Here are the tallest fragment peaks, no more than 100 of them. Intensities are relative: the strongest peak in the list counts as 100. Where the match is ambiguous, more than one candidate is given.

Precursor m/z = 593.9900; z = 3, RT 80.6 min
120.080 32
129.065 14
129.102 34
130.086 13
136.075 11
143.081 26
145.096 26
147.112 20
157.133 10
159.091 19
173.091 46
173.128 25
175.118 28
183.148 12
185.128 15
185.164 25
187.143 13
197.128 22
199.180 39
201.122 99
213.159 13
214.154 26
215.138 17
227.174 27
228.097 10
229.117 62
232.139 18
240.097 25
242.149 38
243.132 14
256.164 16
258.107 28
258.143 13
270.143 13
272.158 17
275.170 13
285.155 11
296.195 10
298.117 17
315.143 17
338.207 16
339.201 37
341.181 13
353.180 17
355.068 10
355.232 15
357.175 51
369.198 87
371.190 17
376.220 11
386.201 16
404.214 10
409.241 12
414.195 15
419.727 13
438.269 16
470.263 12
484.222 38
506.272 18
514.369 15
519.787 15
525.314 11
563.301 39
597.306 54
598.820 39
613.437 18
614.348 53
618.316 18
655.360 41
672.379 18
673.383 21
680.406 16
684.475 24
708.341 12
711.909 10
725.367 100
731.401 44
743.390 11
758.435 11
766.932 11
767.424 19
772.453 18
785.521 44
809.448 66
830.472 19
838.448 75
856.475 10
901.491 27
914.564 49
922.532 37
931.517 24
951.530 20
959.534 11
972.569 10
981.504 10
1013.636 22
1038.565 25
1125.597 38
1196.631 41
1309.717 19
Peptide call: VEQLLASSLLQLDHGR via the M+1 peak (90%)
Modifications: none
Formula: C77H131N23O25
Calculated mass: 1777.9686 Da
Protein: Rho GTPase-activating protein 5 (ARHGAP5, Q13017)
Precursor neutral mass: 1778.948 Da (M+1 peak)
Order not shown by the fragments: V1-E2
Fragment assignments:
175.118,y1
232.139,y2
369.198,y3
484.222,y4
597.306,y5
725.367,y6
838.448,y7
419.727,y7²⁺
951.530,y8
1038.565,y9
519.787,y9²⁺
1125.597,y10
563.301,y10²⁺
1196.631,y11
598.820,y11²⁺
1309.717,y12
655.360,y12²⁺
711.909,y13²⁺
229.117,b2
357.175,b3
470.263,b4
708.341,y6-NH3
766.932,y14-H2O²⁺
767.424,y14-NH3²⁺
201.122,a2
272.158,internal-LAS
353.180,internal-EQL-H2O
355.232,internal-QLL
371.190,internal-EQL

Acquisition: The sample originates from Homo sapiens. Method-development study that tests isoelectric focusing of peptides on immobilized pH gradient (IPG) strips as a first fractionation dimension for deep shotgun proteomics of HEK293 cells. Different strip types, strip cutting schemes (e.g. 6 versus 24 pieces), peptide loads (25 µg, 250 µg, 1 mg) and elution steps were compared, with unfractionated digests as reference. The sample: run type: fraction series; strain: HEK293; material: cells; dose: 1 mg peptide; fraction: 03. Enzymatic digestion was performed using trypsin. Fragmentation used: HCD.